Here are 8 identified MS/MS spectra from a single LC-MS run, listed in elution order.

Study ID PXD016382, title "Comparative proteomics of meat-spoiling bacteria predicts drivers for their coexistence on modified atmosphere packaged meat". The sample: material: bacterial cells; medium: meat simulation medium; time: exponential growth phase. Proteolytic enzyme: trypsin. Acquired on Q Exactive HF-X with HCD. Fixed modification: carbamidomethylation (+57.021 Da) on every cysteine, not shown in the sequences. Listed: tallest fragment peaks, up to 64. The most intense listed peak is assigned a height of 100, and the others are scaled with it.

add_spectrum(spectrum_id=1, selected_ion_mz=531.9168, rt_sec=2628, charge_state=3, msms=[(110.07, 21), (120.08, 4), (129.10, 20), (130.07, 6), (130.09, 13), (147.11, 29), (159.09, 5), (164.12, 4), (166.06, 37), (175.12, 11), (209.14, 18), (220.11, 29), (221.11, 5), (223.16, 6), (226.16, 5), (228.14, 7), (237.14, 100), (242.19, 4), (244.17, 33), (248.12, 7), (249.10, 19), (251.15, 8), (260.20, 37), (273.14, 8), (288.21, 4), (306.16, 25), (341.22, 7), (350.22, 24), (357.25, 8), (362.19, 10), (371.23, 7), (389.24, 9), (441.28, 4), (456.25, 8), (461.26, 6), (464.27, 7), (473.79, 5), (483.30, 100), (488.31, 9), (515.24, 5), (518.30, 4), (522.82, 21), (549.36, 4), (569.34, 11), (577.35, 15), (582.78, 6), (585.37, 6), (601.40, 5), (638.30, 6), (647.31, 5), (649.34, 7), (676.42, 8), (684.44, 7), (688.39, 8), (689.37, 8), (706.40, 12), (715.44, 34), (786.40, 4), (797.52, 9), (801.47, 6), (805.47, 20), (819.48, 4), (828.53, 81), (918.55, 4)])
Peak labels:
m/z 175.12: y1+ +R
m/z 518.30: y4+ +TLE
m/z 649.34: y5+ +M
m/z 786.40: y6+ +H
m/z 582.78: y9++ +SQY
m/z 647.31: y10++ +E
m/z 638.30: y10-H2O++
m/z 273.14: a2+
m/z 110.07: immonium H
m/z 159.09: immonium W
Assignment: NWESQYHMTLER - good, 90%
Calculated mass: 1592.7042 Da | Precursor mass error: +15.3 ppm | Explained intensity: 8% | Bond coverage: 6 of 11 | Precursor neutral mass: 1592.729 Da | Residues the ladder does not order: N1-W2, S4-Y6, T9-E11
Looks chimeric with: VHINIVEIK/2 at m/z 532.83, with y1+ 147.11, b2+ 237.14, y2+ 260.20, b3+ 350.22, y3+ 389.24, b4+ 464.27, y4+ 488.31, b5+ 577.35, y5+ 601.40, b6+ 676.42, y6+ 715.44, b7+ 805.47, y7+ 828.53, b8+ 918.55

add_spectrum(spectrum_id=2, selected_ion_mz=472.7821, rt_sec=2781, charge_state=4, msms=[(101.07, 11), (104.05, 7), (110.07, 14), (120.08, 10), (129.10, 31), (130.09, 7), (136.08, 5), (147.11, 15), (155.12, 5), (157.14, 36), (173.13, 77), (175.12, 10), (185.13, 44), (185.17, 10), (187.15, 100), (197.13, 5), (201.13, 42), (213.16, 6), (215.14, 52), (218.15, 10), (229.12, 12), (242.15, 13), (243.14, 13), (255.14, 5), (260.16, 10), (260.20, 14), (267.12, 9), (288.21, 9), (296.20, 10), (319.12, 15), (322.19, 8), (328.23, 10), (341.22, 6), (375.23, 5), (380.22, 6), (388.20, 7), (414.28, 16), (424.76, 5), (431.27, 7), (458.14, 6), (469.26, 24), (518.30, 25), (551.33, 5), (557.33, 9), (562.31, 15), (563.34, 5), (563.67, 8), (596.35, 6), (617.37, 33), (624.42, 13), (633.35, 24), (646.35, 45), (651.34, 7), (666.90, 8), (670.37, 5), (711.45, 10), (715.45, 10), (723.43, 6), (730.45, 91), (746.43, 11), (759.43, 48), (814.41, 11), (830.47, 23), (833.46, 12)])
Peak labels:
m/z 147.11: y1+ +K
m/z 218.15: y2+ +A
m/z 414.28: y4+ +PV
m/z 624.42: y6+ +PL
m/z 711.45: y7+ +S
m/z 424.76: y8++ +H
m/z 666.90: y12++
m/z 723.43: y13++ +L
m/z 563.34: y15+++ +EI
m/z 596.35: y16+++ +V
m/z 201.13: b2+ +TV
m/z 129.10: y1-H2O+
m/z 130.09: y1-NH3+
m/z 173.13: a2+
m/z 101.07: immonium Q
m/z 110.07: immonium H
m/z 563.67: y15+++ isotope
Assignment: TVEILKQDLHSPLPVAK - good, 90%
Calculated mass: 1887.0829 Da | Precursor mass error: +8.6 ppm | Explained intensity: 25% | Bond coverage: 10 of 16 | Precursor neutral mass: 1887.099 Da | Residues the ladder does not order: E3-I4, K6-L9, P12-L13, P14-V15
Looks chimeric with: TILVTEIR/2 at m/z 472.80, with y1+ 175.12, b2+ 215.14, y2+ 288.21, b3+ 328.23, y4+ 518.30, y5+ 617.37, y6+ 730.45

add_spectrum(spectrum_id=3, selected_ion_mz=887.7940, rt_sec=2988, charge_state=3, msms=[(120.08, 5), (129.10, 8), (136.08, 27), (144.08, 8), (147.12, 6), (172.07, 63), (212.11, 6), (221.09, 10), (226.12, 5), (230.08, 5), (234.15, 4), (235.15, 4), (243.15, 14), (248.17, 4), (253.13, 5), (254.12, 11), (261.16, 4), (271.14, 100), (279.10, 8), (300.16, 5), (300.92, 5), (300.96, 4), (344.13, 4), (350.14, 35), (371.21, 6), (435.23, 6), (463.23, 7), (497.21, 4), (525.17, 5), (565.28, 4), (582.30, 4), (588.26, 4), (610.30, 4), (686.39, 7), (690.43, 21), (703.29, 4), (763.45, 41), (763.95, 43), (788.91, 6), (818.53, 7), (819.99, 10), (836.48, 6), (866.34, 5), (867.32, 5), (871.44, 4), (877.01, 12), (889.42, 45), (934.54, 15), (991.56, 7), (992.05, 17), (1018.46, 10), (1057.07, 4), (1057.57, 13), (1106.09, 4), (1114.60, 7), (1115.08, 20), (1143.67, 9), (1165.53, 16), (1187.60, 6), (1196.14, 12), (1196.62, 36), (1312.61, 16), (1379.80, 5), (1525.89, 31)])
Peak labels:
m/z 147.12: y1+ +K
m/z 690.43: y6+
m/z 818.53: y7+ +K
m/z 1143.67: y10+ +TSH
m/z 1525.89: y14+
m/z 763.45: y14++
m/z 819.99: y15++ +I
m/z 877.01: y16++ +N
m/z 991.56: y18++ +DN
m/z 1057.07: y19++ +M
m/z 172.07: b2+ +NG
m/z 271.14: b3+ +V
m/z 129.10: y1-H2O+
m/z 1187.60: y21-NH3++
m/z 253.13: b3-H2O+
m/z 254.12: b3-NH3+
m/z 144.08: a2+
m/z 243.15: a3+
m/z 221.09: internal-GY
m/z 230.08: internal-DN
m/z 279.10: internal-YD
m/z 344.13: internal-DNN
m/z 136.08: immonium Y
m/z 763.95: y14++ isotope
Assignment: NGVYDMDNNIPATITSHKPGYLIK - good, 90%
Calculated mass: 2660.3268 Da | Precursor mass error: +12.5 ppm | Explained intensity: 55% | Bond coverage: 11 of 23 | Precursor neutral mass: 2660.360 Da | Residues the ladder does not order: N1-G2, Y4-D5, D7-N8, P11-I14, T15-H17, P19-I23

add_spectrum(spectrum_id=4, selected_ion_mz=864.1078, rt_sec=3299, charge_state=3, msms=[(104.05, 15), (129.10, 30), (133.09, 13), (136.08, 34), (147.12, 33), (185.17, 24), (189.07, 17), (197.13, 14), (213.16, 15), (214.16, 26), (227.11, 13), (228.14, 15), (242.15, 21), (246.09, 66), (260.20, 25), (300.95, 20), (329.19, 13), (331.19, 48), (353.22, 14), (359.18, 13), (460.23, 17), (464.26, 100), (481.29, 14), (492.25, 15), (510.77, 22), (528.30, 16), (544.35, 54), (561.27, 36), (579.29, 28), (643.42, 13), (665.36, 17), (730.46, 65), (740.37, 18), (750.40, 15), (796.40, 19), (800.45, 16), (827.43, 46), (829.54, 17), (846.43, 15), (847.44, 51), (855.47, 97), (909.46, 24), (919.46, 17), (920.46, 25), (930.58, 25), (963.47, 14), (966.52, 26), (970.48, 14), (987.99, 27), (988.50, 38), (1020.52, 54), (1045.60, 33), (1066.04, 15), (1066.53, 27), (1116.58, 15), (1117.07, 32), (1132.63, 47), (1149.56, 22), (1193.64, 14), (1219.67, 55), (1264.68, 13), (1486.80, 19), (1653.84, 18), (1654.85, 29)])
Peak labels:
m/z 147.12: y1+ +K
m/z 528.30: y4+ +HLM
m/z 665.36: y5+ +H
m/z 796.40: y6+ +M
m/z 966.52: y8+ +GL
m/z 1193.64: y10+ +NL
m/z 1264.68: y11+ +A
m/z 1653.84: y14+ +PEY
m/z 827.43: y14++
m/z 987.99: y17++ +GTY
m/z 1066.04: y19++ +GV
m/z 1116.58: y20++ +T
m/z 189.07: b2+ +MG
m/z 246.09: b3+ +G
m/z 359.18: b4+ +L
m/z 460.23: b5+ +T
m/z 129.10: y1-H2O+
m/z 919.46: b10-H2O+
m/z 331.19: a4+
m/z 228.14: internal-GGL
m/z 329.19: internal-GGLT
m/z 104.05: immonium M
m/z 136.08: immonium Y
m/z 988.50: y17++ isotope
m/z 1117.07: y20++ isotope
m/z 1654.85: y14+ isotope
Assignment: MGGLTGVGTYPEYANLGLMHHLMK - firm, 99%
Calculated mass: 2589.2542 Da | Precursor mass error: +18.3 ppm | Explained intensity: 37% | Bond coverage: 13 of 23 | Precursor neutral mass: 2589.302 Da | Residues the ladder does not order: M1-G2, G6-V7, G8-Y10, P11-Y13, N15-L16, G17-L18, H21-M23

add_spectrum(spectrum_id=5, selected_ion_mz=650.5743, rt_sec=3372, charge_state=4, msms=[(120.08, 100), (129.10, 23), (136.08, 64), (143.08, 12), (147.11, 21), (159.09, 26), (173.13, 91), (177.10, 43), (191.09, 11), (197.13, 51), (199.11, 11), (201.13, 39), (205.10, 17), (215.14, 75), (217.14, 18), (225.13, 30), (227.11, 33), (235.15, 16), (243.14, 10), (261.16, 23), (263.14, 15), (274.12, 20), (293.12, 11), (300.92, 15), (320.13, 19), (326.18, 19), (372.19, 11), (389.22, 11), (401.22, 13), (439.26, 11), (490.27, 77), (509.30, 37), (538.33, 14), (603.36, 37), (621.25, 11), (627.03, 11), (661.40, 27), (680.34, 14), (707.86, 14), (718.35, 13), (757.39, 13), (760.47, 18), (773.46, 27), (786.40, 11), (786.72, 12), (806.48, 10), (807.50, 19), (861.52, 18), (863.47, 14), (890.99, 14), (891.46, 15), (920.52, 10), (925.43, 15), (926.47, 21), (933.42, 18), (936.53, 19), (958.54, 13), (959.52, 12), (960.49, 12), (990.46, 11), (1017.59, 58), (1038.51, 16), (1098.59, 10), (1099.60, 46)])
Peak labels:
m/z 147.11: y1+ +K
m/z 261.16: y3+ +GG
m/z 389.22: y4+ +Q
m/z 490.27: y5+ +T
m/z 603.36: y6+ +I
m/z 773.46: y8+ +GL
m/z 920.52: y9+ +F
m/z 1017.59: y10+ +P
m/z 509.30: y10++
m/z 926.47: y17++
m/z 718.35: y19+++ +DW
m/z 786.40: y21+++ +GF
m/z 243.14: b2+ +EL
m/z 129.10: y1-H2O+
m/z 372.19: y4-NH3+
m/z 225.13: b2-H2O+
m/z 933.42: b16-H2O++
m/z 990.46: b17-NH3++
m/z 215.14: a2+
m/z 177.10: internal-GF-CO
m/z 197.13: internal-VP
m/z 205.10: internal-GF
m/z 320.13: internal-GFD
m/z 401.22: internal-VPFG
m/z 120.08: immonium F
m/z 159.09: immonium W
Assignment: ELGFDWADQM[Oxidation]HHVPFGLITQGGK - firm, 99%
Calculated mass: 2598.2325 Da | Precursor mass error: +13.7 ppm | Explained intensity: 51% | Bond coverage: 11 of 22 | Precursor neutral mass: 2598.268 Da | Residues the ladder does not order: E1-L2, G3-F4, D5-W6, A7-V13, G16-L17

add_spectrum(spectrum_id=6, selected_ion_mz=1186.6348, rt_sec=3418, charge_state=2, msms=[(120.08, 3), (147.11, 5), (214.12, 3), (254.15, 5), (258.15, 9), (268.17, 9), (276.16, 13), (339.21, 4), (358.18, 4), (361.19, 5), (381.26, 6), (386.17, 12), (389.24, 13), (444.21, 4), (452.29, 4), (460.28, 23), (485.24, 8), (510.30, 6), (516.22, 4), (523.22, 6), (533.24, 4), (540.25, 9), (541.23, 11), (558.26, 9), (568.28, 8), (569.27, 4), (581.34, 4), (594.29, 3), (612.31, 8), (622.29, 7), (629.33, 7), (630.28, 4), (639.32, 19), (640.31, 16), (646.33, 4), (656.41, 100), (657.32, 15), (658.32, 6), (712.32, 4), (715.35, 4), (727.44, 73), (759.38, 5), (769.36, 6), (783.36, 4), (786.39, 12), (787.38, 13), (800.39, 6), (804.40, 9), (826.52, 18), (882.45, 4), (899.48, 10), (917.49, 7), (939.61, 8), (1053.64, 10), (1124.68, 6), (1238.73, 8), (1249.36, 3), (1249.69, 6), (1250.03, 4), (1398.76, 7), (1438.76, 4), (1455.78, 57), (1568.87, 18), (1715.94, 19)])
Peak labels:
m/z 147.11: y1+ +K
m/z 276.16: y2+ +E
m/z 389.24: y3+ +I
m/z 460.28: y4+ +A
m/z 656.41: y6+ +PV
m/z 727.44: y7+ +A
m/z 826.52: y8+ +V
m/z 939.61: y9+ +L
m/z 1053.64: y10+ +N
m/z 1124.68: y11+ +A
m/z 1238.73: y12+ +N
m/z 1398.76: y13+ +C
m/z 1455.78: y14+ +G
m/z 1568.87: y15+ +I
m/z 1715.94: y16+ +F
m/z 444.21: b5+
m/z 558.26: b6+ +N
m/z 804.40: b8+ +VF
m/z 917.49: b9+ +I
m/z 258.15: y2-H2O+
m/z 1438.76: y14-NH3+
m/z 254.15: b3-H2O+
m/z 540.25: b6-H2O+
m/z 541.23: b6-NH3+
m/z 639.32: b7-H2O+
m/z 640.31: b7-NH3+
m/z 786.39: b8-H2O+
m/z 787.38: b8-NH3+
m/z 899.48: b9-H2O+
m/z 214.12: internal-NV
m/z 268.17: internal-VAP
m/z 339.21: internal-APVA
m/z 361.19: internal-NVF
m/z 381.26: internal-LVAP
m/z 386.17: internal-VGDN
m/z 510.30: internal-PVAIE
m/z 120.08: immonium F
Assignment: ATVGDNVFIGCNANLVAPVAIEK - firm, 99%
Calculated mass: 2371.2206 Da | Precursor mass error: +14.5 ppm | Explained intensity: 79% | Bond coverage: 17 of 22 | Precursor neutral mass: 2371.255 Da | Residues the ladder does not order: A1-D5, P18-V19

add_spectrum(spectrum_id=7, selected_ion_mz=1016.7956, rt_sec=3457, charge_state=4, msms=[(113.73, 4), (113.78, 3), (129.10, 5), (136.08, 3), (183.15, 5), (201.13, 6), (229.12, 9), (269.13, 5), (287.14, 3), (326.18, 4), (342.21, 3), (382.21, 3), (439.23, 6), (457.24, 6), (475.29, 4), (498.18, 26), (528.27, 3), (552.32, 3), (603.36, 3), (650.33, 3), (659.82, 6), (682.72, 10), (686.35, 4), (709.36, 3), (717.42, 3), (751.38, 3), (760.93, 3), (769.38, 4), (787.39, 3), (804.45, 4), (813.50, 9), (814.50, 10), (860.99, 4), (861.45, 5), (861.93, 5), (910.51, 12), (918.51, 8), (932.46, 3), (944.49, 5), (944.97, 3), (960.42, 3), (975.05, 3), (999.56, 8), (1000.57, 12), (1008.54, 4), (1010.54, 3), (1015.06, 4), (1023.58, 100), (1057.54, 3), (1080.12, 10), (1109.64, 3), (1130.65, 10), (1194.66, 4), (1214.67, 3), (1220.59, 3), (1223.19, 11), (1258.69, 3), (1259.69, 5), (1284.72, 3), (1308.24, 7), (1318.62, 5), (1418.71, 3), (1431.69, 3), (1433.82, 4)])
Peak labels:
m/z 910.51: y8+
m/z 1109.64: y10+ +AK
m/z 1433.82: y13+ +PNI
m/z 717.42: y13++
m/z 760.93: y14++ +S
m/z 804.45: y15++ +S
m/z 860.99: y16++ +L
m/z 918.51: y17++ +D
m/z 975.05: y18++ +I
m/z 1023.58: y19++ +P
m/z 682.72: y19+++
m/z 1080.12: y20++ +I
m/z 1130.65: y21++ +T
m/z 1194.66: y22++ +Q
m/z 1223.19: y23++ +G
m/z 1308.24: y25++ +GL
m/z 229.12: b2+ +EV
m/z 342.21: b3+ +L
m/z 457.24: b4+ +D
m/z 528.27: b5+ +A
m/z 686.35: b7+ +GT
m/z 787.39: b8+ +T
m/z 603.36: y11-NH3++
m/z 1015.06: y19-NH3++
m/z 1214.67: y23-NH3++
m/z 439.23: b4-H2O+
m/z 769.38: b8-H2O+
m/z 932.46: b9-H2O+
m/z 1318.62: b13-H2O+
m/z 1431.69: b14-H2O+
m/z 201.13: a2+
m/z 269.13: internal-GQT-H2O
m/z 287.14: internal-GQT
m/z 326.18: internal-PID
m/z 136.08: immonium Y
Assignment: EVLDAGTTYGNQSIGLGQTIPIDLSSPNIAKPISMGHLR - good, 90%
Calculated mass: 4063.1048 Da | Precursor mass error: +11.9 ppm | Explained intensity: 64% | Bond coverage: 20 of 38 | Precursor neutral mass: 4063.153 Da | Residues the ladder does not order: E1-V2, G6-T7, Y9-I14, G15-L16, P27-I29, A30-K31, P32-R39

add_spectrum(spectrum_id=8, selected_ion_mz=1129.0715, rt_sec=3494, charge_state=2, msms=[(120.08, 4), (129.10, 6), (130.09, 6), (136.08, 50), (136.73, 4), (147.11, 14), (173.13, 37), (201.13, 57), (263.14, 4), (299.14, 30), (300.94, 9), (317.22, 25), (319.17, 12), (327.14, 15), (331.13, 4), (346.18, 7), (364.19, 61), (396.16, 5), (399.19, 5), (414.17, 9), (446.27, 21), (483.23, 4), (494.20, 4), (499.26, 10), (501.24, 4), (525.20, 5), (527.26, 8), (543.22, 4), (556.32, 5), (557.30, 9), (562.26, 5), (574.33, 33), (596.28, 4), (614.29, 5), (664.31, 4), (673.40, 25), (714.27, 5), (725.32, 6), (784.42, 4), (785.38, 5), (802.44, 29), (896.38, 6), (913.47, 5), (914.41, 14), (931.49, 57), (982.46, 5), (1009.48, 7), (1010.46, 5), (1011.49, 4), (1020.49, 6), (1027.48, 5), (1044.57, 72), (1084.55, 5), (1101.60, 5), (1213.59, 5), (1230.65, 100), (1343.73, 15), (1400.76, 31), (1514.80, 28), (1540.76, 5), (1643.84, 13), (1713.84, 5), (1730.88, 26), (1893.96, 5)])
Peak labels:
m/z 147.11: y1+ +K
m/z 317.22: y3+ +GI
m/z 446.27: y4+ +E
m/z 574.33: y5+ +Q
m/z 673.40: y6+ +V
m/z 802.44: y7+ +E
m/z 931.49: y8+ +E
m/z 1044.57: y9+ +L
m/z 1230.65: y10+ +W
m/z 1343.73: y11+ +L
m/z 1400.76: y12+ +G
m/z 1514.80: y13+ +N
m/z 1643.84: y14+ +E
m/z 1730.88: y15+ +S
m/z 1893.96: y16+ +Y
m/z 201.13: b2+ +TV
m/z 364.19: b3+ +Y
m/z 527.26: b4+ +Y
m/z 614.29: b5+ +S
m/z 914.41: b8+ +ENG
m/z 1027.48: b9+ +L
m/z 129.10: y1-H2O+
m/z 130.09: y1-NH3+
m/z 556.32: y5-H2O+
m/z 557.30: y5-NH3+
m/z 784.42: y7-H2O+
m/z 913.47: y8-H2O+
m/z 1713.84: y15-NH3+
m/z 1020.49: y17-NH3++
m/z 346.18: b3-H2O+
m/z 596.28: b5-H2O+
m/z 725.32: b6-H2O+
m/z 896.38: b8-H2O+
m/z 1009.48: b9-H2O+
m/z 1010.46: b9-NH3+
m/z 173.13: a2+
m/z 499.26: a4+
m/z 263.14: internal-VY
m/z 299.14: internal-YY-CO
m/z 327.14: internal-YY
m/z 331.13: internal-SEN
m/z 494.20: internal-YSEN
m/z 136.08: immonium Y
Assignment: TVYYSENGLWLEEVQEGIK - firm, 99%
Calculated mass: 2256.0950 Da | Precursor mass error: +14.8 ppm | Explained intensity: 89% | Bond coverage: 16 of 18 | Precursor neutral mass: 2256.128 Da | Residues the ladder does not order: T1-V2, G17-I18